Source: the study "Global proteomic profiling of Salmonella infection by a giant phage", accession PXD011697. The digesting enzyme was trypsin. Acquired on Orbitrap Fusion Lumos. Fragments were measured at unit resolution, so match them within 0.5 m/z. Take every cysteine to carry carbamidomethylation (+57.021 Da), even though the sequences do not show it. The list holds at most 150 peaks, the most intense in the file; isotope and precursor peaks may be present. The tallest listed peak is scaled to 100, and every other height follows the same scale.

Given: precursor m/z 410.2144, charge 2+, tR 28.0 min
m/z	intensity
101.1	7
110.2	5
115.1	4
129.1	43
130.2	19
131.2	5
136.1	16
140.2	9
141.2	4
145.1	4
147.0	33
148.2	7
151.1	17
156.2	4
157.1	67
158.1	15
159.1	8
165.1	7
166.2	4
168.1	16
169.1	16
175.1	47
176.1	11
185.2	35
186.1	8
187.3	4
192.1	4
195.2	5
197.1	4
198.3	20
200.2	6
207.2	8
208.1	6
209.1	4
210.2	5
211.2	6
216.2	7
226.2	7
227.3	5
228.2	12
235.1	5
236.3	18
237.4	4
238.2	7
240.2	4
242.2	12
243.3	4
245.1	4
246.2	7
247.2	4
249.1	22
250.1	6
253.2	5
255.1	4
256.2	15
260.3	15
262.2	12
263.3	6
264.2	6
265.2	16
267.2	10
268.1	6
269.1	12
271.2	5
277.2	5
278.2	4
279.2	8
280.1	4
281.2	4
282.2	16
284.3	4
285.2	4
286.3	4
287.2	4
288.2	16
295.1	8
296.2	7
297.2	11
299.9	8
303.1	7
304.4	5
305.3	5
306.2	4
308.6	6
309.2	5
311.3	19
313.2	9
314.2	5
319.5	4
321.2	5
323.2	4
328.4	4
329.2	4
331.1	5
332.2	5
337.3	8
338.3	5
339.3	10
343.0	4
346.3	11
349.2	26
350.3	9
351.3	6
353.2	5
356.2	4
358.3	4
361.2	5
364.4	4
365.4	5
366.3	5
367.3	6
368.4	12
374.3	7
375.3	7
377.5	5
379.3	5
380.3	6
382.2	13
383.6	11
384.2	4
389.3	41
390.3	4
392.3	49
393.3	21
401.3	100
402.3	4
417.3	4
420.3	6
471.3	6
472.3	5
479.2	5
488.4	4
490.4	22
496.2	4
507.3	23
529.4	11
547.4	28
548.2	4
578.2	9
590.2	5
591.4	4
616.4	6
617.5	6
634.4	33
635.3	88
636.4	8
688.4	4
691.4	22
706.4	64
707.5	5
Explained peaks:
| m/z | ion |
|---|---|
| 147.0 | y1 +K |
| 262.2 | y2 +D |
| 349.2 | y3 +S |
| 507.3 | y5 +SA |
| 578.2 | y6 +A |
| 635.3 | y7 +G |
| 706.4 | y8 +A |
| 185.2 | b2 +LA |
| 242.2 | b3 +G |
| 313.2 | b4 +A |
| 471.3 | b6 +SA |
| 129.1 | y1-H2O |
| 688.4 | y8-H2O |
| 382.2 | b5-H2O |
| 157.1 | a2 |
| 401.3 | precursor-H2O²⁺ |
| 350.3 | y3 isotope |
| 636.4 | y7 isotope |
| 707.5 | y8 isotope |
Peptide matches:
#1 LAGASASDK | 99%
Modified residues: none; Elemental formula: C33H58N10O14; Precursor mass error: +1.0 ppm; Bond coverage: 7 of 8